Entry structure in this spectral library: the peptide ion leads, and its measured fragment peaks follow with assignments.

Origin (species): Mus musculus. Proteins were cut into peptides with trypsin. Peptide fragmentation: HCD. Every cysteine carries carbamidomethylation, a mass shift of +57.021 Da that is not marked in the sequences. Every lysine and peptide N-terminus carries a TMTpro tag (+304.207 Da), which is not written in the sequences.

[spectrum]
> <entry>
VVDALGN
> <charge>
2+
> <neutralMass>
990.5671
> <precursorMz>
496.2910
145.06 | 210
155.05 | 148
171.11 | 117 <int(LG)>
172.07 | 224 <y(2)-H2O>
173.06 | 4551 <y(2)-NH3>
190.08 | 2812 <y(2)>
215.10 | 148 <int(VD)>
230.17 | 135
253.12 | 142
286.14 | 137 <y(3)-NH3>
303.17 | 218 <y(3)>
305.21 | 424 <intact tag>
321.21 | 369
335.22 | 102
376.29 | 585 <a(1)>
404.28 | 2040 <b(1)>
451.32 | 123
487.29 | 205 <precursor-H2O^2>
503.35 | 860 <b(2)>
618.38 | 5850 <b(3)>
661.42 | 561 <a(4)>
688.41 | 105
689.42 | 10000 <b(4)>
695.44 | 113
774.50 | 806 <a(5)>
802.50 | 3113 <b(5)>
859.52 | 1646 <b(6)>
How sure: confident